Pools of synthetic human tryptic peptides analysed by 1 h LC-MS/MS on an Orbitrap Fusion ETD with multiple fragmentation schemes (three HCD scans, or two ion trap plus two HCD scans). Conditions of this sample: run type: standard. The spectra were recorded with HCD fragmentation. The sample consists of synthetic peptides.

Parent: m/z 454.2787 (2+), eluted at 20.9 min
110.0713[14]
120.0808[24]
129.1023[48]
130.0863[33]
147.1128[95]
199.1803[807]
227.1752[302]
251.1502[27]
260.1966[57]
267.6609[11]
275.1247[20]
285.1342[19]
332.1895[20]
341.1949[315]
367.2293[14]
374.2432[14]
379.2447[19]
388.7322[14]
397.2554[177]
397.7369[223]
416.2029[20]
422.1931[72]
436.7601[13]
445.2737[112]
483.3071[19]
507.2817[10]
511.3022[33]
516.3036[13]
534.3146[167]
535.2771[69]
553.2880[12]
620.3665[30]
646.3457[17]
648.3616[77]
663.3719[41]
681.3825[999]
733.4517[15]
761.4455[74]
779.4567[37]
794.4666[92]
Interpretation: LIFHHLK
Certainty: firm
Lower-ranked matches: -
Chemical formula: C45H70N12O8 | Error: -1.2 ppm | Matched intensity: 95% | Order not fixed by the main ion series: none
Annotation: 681.38 -> y5; 199.18 -> a2; 341.19 -> y5++; 227.18 -> b2; 397.74 -> y6++; 397.26 -> y3; 534.31 -> y4; 445.27 -> prec-H2O++; 147.11 -> y1; 794.47 -> y6; 648.36 -> b5; 761.45 -> b6; 422.19 -> int. FHH; 535.28 -> int. IFHH; 260.20 -> y2; 129.10 -> y1-H2O; 130.09 -> y1-NH3; 511.30 -> b4; 620.37 -> a5; 251.15 -> int. HL; 120.08 -> immonium F; 275.12 -> int. HH; 285.13 -> int. FH; 379.24 -> y3-H2O; 483.31 -> a4; 733.45 -> a6; 374.24 -> b3; 110.07 -> immonium H; 516.30 -> y4-H2O; 267.66 -> y4++